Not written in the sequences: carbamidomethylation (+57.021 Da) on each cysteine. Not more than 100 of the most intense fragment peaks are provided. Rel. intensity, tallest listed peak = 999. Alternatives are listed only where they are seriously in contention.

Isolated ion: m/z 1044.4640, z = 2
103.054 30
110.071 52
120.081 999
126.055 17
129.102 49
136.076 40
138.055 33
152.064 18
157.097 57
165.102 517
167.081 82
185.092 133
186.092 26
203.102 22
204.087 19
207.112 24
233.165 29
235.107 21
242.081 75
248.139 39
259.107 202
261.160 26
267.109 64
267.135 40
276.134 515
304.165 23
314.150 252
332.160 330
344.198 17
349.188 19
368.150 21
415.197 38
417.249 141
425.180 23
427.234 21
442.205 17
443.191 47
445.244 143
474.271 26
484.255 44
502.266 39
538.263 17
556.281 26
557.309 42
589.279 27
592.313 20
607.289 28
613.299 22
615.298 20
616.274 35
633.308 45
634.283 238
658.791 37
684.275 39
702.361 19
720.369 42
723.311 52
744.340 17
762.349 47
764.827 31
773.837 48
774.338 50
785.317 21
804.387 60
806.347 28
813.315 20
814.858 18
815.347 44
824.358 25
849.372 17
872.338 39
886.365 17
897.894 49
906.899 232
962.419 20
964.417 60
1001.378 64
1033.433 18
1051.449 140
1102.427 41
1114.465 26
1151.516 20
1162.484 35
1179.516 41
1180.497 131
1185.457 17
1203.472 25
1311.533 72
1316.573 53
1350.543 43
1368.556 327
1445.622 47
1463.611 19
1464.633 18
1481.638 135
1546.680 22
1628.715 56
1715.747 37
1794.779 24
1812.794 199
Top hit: FQPSFLGMESCGIHETTF
Confidence: firm
Theoretical neutral mass: 2086.9128 Da; Explained intensity: 70%; Bonds covered: 12 of 17; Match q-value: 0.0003; Observed mass: 2086.913 Da; Order not shown by the fragments: F1-Q2, G12-I13, H14-T16, T17-F18
Annotation:
267.135 y2
634.283 y5
804.387 y7
964.417 y8
1051.449 y9
1180.497 y10
1311.533 y11
1368.556 y12
1481.638 y13
1628.715 y14
814.858 y14²⁺
1715.747 y15
1812.794 y16
906.899 y16²⁺
276.134 b2
607.289 b5
720.369 b6
616.274 y5-H2O
1033.433 y9-H2O
1162.484 y10-H2O
1350.543 y12-H2O
849.372 y15-H2O²⁺
1794.779 y16-H2O
897.894 y16-H2O²⁺
962.419 y17-NH3²⁺
259.107 b2-NH3
442.205 b4-H2O
443.191 b4-NH3
589.279 b5-H2O
702.361 b6-H2O
248.139 a2
157.097 int PS-CO
167.081 int PS-H2O
185.092 int PS
203.102 int TT
207.112 int SF-CO
233.165 int FL-CO
235.107 int SF
261.160 int FL
267.109 int HE
314.150 int PSF-H2O
332.160 int PSF
445.244 int PSFL
502.266 int PSFLG
633.308 int PSFLGM
110.071 imm. H
120.081 imm. F

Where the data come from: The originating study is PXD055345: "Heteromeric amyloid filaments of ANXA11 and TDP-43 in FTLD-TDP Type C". The sample was taken from Homo sapiens. Experimental condition: material: prefrontal cortex, sarkosyl-insoluble filament extract; clinical group: FTLD-TDP type C; extract: sarkosyl-insoluble, chymotrypsin digest; fraction: 1. Digestion was done with chymotrypsin. Note that the data were acquired on Q Exactive Plus with HCD fragmentation.